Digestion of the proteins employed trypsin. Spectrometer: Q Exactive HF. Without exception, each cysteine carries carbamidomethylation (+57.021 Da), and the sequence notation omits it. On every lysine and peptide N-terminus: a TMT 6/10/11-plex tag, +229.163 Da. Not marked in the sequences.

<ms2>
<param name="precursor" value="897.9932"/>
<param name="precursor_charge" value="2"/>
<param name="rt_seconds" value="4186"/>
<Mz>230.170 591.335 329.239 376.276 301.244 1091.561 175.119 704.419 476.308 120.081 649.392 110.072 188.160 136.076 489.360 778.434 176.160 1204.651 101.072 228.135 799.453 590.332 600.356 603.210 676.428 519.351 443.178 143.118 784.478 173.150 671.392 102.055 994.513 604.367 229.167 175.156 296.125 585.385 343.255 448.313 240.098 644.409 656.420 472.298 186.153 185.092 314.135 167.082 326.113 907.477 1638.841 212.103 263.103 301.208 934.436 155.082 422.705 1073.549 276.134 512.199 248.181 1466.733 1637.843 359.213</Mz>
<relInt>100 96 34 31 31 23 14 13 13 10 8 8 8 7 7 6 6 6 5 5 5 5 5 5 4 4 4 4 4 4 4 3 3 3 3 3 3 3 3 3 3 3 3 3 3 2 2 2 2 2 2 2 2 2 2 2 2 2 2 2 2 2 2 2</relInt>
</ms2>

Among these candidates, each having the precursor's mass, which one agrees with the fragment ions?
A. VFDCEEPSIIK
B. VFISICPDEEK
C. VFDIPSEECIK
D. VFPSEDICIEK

VFDIPSEECIK, listed as C.

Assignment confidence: very strong
Ion assignments:
102.055 → E immonium
120.081 → F immonium
167.082 → internal PS-H2O
185.092 → internal PS
230.170 → cleaved tag
263.103 → internal FD
296.125 → internal PSE-H2O
301.244 → a1
314.135 → internal PSE
329.239 → b1
376.276 → y1
443.178 → internal PSEE
448.313 → a2
476.308 → b2
489.360 → y2
591.335 → b3
603.210 → internal PSEEC
649.392 → y3
676.428 → a4
704.419 → b4
778.434 → y4
907.477 → y5
994.513 → y6
1073.549 → y7-H2O
1091.561 → y7
1204.651 → y8
1466.733 → y10